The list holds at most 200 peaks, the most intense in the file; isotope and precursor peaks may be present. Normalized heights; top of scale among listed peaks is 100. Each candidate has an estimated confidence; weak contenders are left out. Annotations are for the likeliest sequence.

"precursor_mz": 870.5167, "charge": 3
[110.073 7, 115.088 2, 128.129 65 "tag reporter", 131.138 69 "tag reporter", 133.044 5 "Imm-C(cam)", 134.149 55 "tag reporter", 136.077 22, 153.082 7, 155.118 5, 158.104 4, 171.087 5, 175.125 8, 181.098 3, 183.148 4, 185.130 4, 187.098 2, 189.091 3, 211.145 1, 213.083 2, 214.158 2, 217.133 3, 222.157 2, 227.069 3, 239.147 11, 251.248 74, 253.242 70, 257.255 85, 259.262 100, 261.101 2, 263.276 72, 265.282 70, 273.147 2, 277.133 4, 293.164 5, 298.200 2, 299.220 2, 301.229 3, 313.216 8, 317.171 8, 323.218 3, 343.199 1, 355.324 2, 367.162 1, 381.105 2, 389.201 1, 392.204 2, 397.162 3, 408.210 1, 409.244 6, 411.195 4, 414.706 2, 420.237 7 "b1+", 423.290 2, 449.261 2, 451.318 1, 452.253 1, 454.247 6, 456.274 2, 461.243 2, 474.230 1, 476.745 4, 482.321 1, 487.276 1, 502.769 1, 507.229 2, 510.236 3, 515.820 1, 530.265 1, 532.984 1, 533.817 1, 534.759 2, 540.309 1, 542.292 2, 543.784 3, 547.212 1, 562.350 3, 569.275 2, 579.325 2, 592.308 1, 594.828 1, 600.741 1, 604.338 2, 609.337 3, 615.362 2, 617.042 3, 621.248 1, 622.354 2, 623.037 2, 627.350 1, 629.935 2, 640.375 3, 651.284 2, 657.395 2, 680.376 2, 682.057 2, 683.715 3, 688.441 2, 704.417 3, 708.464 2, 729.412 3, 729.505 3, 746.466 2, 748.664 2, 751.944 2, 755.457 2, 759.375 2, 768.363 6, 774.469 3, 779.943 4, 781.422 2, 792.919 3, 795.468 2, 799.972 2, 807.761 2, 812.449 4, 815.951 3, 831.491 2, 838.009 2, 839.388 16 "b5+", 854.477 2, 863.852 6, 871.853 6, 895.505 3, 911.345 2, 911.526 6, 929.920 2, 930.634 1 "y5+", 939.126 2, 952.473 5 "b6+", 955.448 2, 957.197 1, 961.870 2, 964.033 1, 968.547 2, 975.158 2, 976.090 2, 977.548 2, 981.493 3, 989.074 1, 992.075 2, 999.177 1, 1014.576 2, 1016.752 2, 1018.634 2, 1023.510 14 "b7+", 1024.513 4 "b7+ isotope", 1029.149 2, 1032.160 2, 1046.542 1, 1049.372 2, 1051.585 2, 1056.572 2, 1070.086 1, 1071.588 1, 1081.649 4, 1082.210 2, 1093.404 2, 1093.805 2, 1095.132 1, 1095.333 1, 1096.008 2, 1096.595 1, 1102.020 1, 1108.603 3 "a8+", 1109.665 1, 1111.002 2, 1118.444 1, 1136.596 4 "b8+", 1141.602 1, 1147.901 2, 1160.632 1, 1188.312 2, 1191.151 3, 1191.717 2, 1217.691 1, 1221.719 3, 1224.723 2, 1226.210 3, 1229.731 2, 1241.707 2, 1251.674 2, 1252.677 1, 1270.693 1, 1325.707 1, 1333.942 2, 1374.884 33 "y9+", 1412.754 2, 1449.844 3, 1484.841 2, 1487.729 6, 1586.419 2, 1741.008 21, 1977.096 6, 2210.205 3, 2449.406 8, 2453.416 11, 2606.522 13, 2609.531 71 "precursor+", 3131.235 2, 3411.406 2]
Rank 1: [TMTpro]-DC[Carbamidomethyl]TSALALVPFSIK[TMTpro]PLLR
Confidence: 90%
Close rivals: none close
Modifications: a TMTpro tag on the N-terminus, carbamidomethylation on C2 and a TMTpro tag on K14
Chemical formula: C107[13C]14H203N25[15N]4O31S
Share of listed intensity explained: 27%
Source protein: Mitochondrial import receptor subunit TOM34 (Tomm34, A0A3L7HDR5)
Position in protein: 73-90
Taxon: Cricetulus griseus
Residues the ladder does not order: C2-A5, P10-I13, K14-R18

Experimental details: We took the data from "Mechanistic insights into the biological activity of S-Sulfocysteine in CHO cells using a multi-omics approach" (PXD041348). Species sampled: Cricetulus griseus. Conditions of this sample: run type: fraction series; strain: CHO-K1 GS; material: cells; extract: tryptic peptides, high pH reversed-phase fraction; fraction: fraction 4. The peptides result from digestion with trypsin. Tandem mass spectra were obtained on timsTOF Pro.